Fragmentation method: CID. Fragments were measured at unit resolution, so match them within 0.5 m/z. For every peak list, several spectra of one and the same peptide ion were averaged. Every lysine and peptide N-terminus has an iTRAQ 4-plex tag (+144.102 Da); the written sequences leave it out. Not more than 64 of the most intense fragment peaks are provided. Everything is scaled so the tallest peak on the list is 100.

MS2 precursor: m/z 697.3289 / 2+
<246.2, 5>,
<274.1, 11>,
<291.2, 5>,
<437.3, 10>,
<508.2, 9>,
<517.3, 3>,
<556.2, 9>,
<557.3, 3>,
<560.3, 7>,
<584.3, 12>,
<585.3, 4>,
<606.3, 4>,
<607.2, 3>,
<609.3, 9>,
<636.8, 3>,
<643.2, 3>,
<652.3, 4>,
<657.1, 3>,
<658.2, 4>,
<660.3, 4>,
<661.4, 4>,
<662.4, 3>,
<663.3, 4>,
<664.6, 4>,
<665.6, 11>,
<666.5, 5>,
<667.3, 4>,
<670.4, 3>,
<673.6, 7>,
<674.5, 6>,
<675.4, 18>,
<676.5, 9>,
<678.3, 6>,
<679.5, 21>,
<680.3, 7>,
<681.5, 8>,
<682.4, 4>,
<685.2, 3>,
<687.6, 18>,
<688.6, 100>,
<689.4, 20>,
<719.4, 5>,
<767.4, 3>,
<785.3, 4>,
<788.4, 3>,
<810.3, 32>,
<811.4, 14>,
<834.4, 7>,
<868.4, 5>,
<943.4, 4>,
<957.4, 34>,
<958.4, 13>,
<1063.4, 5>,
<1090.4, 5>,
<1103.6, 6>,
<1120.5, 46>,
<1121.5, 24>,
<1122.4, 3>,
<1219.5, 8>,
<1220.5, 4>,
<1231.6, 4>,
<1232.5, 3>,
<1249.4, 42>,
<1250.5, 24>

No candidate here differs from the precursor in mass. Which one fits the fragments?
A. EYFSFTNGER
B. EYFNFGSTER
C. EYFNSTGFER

C

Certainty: 99%
Assigned peaks: y(4) 508.2 | y(5) 609.3 | y(7) 810.3 | y(8) 957.4 | y(9) 1120.5 | b(1) 274.1 | b(2) 437.3 | b(3) 584.3 | b(5) 785.3 | b(7) 943.4 | b(8) 1090.4 | b(9) 1219.5 | y(6)-H2O 678.3 | b(5)-H2O 767.4 | b(6)-H2O 868.4 | a(1) 246.2 | a(3) 556.2 | a(4) 670.4 | precursor-H2O 2+ 688.6 | b(3) M+1 585.3 | y(7) M+1 811.4 | y(8) M+1 958.4 | y(9) M+1 1121.5 | b(9) M+1 1220.5